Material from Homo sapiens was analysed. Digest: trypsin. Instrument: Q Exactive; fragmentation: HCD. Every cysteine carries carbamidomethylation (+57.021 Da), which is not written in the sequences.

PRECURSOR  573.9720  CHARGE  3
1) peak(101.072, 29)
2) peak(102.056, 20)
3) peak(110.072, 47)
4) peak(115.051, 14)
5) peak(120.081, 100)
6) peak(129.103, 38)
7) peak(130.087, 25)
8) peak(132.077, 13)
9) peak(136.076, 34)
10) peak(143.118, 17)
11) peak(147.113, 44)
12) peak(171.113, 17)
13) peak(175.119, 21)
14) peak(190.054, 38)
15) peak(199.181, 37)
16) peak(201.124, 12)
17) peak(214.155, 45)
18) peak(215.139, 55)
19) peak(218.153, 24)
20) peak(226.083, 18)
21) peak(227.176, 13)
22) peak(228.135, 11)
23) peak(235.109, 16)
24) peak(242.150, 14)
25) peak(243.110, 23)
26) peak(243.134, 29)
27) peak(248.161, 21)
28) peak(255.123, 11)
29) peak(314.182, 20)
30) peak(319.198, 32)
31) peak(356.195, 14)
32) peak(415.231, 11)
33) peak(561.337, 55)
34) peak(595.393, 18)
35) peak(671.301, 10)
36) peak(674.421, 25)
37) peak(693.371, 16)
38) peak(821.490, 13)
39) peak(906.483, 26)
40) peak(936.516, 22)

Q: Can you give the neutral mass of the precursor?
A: The m/z less the proton mass (1.00728), all multiplied by 3, is 1718.894 Da.

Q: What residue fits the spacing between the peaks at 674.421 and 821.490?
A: The gap is 147.069, which matches phenylalanine (F), residue mass 147.068.

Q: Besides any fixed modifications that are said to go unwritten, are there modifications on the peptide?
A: Yes. To report: a diglycine remnant of ubiquitin on K11.

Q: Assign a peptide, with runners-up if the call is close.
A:
- LENQEGIDFIK(gg)ATK, 99%

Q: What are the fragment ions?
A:
101.072 → imm Q
102.056 → imm E
120.081 → imm F
129.103 → y1-18
130.087 → y1-17
143.118 → internal GI-28
147.113 → y1
171.113 → internal GI
215.139 → a2
243.110 → internal NQ
243.134 → b2
248.161 → y2
314.182 → internal K(gg)A
319.198 → y3
415.231 → internal K(gg)AT
561.337 → y4
671.301 → b6
674.421 → y5
821.490 → y6
936.516 → y7